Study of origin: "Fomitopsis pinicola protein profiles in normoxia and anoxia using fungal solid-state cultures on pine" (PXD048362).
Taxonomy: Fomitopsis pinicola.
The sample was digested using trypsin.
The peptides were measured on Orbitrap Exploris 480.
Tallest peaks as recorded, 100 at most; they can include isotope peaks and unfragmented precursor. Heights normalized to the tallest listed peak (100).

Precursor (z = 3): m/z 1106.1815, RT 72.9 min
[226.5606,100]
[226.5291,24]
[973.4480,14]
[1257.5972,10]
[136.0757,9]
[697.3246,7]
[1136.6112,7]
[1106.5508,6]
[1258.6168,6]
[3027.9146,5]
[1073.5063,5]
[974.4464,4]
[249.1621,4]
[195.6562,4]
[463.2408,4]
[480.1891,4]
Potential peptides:
* YLEKPVATYAMYGDGASNQGQVFEAYNMAK: toss-up
Neutral mass: 3315.523 Da
Fragment assignments:
136.0757  imm Y
249.1621  a2
463.2408  y4
480.1891  int AYNM
697.3246  y6
973.4480  y8
974.4464  y8+i
1136.6112  b10
1257.5972  y11